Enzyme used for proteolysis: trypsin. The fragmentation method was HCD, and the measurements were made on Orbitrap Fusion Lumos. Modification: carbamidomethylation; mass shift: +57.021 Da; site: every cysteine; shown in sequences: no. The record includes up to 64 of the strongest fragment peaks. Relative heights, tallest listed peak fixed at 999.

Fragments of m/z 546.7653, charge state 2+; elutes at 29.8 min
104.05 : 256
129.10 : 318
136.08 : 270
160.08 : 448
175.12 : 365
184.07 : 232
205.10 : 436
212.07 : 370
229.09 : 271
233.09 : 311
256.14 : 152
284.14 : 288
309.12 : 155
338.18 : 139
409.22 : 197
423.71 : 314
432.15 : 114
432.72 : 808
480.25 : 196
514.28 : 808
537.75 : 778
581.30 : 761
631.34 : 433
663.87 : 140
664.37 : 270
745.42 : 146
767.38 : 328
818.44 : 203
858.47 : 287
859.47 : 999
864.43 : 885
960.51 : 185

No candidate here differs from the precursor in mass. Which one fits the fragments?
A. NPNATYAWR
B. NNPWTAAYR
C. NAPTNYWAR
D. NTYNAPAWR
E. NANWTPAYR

Option B. Matching b and y ions: 2 for A, 9 for B, 1 for C, 1 for D and 3 for E.

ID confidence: 0.99
What each peak is: 175.12 y1, 338.18 y2, 409.22 y3, 480.25 y4, 581.30 y5, 767.38 y6, 864.43 y7, 432.72 y7++, 229.09 b2, 423.71 y7-H2O++, 212.07 b2-NH3, 309.12 b3-NH3, 537.75 parent-H2O++, 256.14 internal PW-CO, 284.14 internal PW, 136.08 Imm-Y